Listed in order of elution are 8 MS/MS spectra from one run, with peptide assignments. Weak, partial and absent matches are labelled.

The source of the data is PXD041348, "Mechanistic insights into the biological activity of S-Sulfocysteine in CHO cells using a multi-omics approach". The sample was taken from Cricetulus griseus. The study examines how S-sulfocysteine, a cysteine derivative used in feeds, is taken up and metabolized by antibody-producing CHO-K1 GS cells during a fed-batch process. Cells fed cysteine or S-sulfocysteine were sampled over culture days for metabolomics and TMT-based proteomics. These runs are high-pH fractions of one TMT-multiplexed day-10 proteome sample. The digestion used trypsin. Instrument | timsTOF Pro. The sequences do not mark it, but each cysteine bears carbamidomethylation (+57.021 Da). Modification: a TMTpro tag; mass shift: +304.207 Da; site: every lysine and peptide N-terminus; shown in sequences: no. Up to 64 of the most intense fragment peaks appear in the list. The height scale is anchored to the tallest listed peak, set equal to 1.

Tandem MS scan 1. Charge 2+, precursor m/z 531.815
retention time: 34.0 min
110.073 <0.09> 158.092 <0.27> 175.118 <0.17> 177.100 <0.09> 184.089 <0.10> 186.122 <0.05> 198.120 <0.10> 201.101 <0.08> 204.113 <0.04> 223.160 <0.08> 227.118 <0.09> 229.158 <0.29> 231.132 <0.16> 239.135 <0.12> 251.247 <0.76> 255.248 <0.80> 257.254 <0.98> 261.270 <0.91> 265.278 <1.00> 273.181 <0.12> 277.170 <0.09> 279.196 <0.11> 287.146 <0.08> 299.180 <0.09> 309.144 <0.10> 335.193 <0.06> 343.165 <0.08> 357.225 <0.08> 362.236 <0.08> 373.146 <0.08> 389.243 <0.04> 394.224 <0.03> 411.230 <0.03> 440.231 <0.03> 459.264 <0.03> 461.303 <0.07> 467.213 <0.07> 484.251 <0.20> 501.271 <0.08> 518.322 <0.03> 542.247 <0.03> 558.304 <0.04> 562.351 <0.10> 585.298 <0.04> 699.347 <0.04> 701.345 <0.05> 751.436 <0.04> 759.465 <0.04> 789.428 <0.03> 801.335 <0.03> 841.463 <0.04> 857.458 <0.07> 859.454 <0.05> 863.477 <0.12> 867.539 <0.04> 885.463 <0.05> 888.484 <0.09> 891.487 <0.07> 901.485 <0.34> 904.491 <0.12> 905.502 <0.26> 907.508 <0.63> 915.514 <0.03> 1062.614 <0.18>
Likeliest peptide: no reliable match

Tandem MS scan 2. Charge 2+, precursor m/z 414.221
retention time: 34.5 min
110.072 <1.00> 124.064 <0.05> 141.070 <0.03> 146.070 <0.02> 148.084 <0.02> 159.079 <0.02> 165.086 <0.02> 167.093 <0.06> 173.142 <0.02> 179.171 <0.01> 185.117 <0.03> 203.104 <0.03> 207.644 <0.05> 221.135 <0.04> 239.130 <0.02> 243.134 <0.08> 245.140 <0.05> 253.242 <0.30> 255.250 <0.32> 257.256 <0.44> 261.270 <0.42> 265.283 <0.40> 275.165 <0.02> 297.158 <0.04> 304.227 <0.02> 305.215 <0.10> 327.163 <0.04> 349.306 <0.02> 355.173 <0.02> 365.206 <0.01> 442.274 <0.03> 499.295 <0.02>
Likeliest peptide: no peptide assigned

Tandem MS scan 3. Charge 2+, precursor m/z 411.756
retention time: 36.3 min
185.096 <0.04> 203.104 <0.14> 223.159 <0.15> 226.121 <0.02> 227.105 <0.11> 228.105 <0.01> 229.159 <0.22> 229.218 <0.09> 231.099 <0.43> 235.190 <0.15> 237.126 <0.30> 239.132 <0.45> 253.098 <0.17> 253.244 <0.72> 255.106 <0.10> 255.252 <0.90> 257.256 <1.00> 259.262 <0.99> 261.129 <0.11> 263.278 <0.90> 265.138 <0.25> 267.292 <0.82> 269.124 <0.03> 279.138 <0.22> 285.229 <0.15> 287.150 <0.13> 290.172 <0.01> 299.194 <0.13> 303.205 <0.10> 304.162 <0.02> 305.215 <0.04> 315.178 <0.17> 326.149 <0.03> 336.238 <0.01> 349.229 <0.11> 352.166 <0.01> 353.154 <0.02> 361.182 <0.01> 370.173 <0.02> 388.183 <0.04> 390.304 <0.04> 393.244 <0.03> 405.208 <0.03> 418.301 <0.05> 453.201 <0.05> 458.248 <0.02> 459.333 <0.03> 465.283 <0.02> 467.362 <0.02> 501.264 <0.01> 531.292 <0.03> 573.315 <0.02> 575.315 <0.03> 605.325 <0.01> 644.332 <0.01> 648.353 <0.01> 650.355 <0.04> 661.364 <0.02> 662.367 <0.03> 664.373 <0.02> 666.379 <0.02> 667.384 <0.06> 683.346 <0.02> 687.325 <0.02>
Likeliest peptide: not identified

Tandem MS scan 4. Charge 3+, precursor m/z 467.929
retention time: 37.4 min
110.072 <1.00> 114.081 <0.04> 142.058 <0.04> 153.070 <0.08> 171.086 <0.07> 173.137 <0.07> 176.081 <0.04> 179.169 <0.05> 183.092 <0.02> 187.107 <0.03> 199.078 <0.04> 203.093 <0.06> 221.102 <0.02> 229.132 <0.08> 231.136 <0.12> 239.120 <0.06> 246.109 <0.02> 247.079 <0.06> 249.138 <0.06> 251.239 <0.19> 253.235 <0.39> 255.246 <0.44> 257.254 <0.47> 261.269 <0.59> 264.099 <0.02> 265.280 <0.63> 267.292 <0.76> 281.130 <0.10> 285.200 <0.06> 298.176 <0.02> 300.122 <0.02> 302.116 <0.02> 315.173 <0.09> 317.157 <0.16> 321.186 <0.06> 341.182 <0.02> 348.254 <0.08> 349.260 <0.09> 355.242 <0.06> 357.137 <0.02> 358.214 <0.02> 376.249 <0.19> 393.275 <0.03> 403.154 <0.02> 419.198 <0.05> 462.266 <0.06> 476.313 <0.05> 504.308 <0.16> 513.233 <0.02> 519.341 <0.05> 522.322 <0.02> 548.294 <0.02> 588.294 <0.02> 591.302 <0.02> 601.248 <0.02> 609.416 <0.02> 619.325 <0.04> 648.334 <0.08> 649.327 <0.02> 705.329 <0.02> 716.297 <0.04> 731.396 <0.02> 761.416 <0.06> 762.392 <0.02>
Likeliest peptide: unknown

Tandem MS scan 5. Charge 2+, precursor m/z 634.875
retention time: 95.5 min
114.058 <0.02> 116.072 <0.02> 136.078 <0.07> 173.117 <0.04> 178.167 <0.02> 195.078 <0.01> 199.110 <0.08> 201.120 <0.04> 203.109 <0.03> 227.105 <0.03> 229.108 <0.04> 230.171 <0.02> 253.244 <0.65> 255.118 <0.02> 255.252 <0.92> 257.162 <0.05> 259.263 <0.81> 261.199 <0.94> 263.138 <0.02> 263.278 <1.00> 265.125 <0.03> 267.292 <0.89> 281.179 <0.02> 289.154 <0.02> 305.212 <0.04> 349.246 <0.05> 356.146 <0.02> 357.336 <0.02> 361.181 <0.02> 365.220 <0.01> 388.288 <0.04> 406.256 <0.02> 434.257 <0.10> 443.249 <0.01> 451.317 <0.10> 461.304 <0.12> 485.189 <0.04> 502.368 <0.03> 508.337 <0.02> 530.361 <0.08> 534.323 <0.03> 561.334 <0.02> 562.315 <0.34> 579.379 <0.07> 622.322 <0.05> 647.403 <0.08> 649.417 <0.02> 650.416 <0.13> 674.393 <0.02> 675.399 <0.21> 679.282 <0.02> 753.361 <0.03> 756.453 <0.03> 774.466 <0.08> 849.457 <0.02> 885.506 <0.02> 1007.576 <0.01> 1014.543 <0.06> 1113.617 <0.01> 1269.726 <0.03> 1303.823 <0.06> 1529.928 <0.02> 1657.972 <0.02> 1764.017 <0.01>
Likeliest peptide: unassigned

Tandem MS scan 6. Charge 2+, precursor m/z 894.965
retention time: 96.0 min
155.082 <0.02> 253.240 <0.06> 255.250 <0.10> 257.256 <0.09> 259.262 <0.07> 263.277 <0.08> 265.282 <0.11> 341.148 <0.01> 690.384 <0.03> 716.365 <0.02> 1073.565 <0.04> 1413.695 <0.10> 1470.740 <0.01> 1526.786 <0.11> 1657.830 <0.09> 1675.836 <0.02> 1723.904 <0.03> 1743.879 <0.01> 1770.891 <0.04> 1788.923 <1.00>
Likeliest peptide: none found

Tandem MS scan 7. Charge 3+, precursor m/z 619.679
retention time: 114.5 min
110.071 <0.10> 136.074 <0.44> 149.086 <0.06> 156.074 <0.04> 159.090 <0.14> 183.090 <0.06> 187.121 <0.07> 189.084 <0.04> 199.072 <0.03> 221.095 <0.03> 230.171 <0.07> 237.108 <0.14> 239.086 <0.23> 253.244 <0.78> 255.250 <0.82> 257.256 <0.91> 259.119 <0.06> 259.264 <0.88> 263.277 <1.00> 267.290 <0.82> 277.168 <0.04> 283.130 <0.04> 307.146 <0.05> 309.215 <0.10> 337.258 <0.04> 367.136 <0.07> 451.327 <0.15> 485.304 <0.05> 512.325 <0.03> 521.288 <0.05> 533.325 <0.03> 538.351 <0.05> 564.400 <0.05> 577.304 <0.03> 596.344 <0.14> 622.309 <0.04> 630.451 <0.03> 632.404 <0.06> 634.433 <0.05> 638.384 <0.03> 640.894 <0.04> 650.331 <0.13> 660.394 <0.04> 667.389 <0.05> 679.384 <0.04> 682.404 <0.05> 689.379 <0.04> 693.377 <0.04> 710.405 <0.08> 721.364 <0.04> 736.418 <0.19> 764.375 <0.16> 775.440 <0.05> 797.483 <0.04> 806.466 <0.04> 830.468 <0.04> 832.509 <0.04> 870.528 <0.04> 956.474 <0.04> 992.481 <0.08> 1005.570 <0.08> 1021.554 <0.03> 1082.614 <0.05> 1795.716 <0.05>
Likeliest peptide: none found

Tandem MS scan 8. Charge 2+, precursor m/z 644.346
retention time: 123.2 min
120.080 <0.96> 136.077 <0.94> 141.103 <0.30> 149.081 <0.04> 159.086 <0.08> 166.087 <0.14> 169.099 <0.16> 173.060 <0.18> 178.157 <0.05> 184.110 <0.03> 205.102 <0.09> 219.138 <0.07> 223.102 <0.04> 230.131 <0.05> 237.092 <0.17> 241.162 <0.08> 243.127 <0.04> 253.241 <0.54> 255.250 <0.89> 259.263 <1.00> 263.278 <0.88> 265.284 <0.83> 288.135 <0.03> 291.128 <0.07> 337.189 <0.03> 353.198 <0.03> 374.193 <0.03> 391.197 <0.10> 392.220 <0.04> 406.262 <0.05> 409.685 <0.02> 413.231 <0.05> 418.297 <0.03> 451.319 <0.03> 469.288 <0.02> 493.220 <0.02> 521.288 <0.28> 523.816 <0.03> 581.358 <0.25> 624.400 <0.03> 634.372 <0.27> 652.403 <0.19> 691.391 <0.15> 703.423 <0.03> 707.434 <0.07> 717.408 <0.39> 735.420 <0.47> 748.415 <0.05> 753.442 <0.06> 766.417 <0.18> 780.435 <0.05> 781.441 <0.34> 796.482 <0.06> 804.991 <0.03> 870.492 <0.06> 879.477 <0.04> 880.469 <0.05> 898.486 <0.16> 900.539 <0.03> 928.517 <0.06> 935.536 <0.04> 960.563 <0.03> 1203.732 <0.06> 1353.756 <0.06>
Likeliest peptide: TDVATSSRF, probability 0.65
Fragment ions:
  166.087 y1
  406.262 b1
  521.288 b2
  691.391 b4
  879.477 b6
  120.080 imm. F